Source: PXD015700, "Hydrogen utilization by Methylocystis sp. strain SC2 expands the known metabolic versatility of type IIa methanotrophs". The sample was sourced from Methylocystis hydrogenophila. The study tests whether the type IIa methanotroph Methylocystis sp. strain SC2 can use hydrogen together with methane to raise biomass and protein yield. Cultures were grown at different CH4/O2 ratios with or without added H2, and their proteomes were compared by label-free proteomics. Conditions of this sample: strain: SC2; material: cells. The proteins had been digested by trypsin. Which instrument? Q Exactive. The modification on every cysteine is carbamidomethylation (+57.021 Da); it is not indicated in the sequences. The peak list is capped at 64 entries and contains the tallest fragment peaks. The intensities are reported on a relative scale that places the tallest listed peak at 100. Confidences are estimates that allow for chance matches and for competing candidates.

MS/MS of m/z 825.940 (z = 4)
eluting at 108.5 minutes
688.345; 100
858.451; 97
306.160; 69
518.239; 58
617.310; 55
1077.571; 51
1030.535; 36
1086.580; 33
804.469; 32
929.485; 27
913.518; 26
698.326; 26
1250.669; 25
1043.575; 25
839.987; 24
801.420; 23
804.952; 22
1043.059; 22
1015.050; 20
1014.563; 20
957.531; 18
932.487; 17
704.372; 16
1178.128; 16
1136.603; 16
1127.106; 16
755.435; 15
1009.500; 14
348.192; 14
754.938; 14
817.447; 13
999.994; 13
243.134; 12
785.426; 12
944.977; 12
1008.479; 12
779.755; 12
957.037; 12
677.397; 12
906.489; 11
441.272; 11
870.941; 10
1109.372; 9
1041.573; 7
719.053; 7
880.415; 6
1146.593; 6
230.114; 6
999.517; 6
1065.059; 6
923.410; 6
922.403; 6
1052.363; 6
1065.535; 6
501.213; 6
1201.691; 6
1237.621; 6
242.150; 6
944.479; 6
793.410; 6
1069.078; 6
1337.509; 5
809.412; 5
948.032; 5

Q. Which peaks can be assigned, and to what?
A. 306.160 (y2); 518.239 (y4); 617.310 (y5); 688.345 (y6); 801.420 (y7); 858.451 (y8); 929.485 (y9); 1030.535 (y10); 243.134 (b2); 441.272 (b4); 677.397 (b6); 1201.691 (b11); 754.938 (b14++); 804.469 (b15++); 839.987 (b16++); 913.518 (b17++); 957.037 (b18++); 1014.563 (b19++); 1043.059 (b20++); 1086.580 (b21++); 1250.669 (b25++); 501.213 (y4-NH3); 944.479 (y19-H2O++); 944.977 (y19-NH3++); 948.032 (b18-H2O++); 1077.571 (b21-H2O++); 1127.106 (b22-H2O++); 1178.128 (b23-NH3++); 230.114 (internal TAG); 242.150 (internal AGI); 755.435 (b14++ isotope); 957.531 (b18++ isotope)

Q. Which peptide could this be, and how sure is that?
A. {"LEVVVHPQSIVHGLVAFSDGSVTAGIAVPDMR": 0.99}

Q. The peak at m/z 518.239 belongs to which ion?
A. m/z 518.239 is assigned as y4, that is, the last 4 residues (PDMR), charge 1+.

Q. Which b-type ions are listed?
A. b2, b4, b6, b11, b14, b15, b16, b17, b18, b19, b20, b21 and b25.

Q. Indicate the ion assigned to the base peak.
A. At m/z 688.345: y6, corresponding to the last 6 residues (AVPDMR), charge 1+.